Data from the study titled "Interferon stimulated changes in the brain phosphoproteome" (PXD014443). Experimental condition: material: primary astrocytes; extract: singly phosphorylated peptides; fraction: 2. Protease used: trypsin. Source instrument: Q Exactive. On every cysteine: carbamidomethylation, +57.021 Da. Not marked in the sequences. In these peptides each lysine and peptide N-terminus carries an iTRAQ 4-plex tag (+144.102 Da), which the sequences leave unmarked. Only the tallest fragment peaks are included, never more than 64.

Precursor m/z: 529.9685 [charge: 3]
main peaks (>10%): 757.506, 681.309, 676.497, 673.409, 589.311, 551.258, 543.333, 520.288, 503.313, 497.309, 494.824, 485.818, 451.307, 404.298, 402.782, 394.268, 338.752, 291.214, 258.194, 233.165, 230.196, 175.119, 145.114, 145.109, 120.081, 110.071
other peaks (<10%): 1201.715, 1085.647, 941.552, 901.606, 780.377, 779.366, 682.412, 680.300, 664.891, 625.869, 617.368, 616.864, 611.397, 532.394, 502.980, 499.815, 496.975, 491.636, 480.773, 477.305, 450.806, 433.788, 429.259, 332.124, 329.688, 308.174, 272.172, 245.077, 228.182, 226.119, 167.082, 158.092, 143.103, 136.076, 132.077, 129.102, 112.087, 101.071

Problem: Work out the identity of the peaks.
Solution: 101.071: Q immonium, 120.081: F immonium, 145.109: intact tag, 226.119: internal PQ, 230.196: a1, 258.194: b1, 291.214: y1, 338.752: y3^2, 394.268: y4-17^2, 402.782: y4^2, 404.298: y2, 451.307: y5^2, 485.818: y6-98^2, 497.309: precursor-98^3, 520.288: b3, 543.333: y7-98^2, 589.311: b4-98, 611.397: internal PQKL, 616.864: y8-98^2, 617.368: y8-98^2 isotope, 676.497: y3, 901.606: y5, 1085.647: y7-98

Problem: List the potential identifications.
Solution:
- LFDS[Phospho]PQKLK, probability 99%

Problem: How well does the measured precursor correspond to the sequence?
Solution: Error +2.4 ppm vs. calculated m/z 529.9672.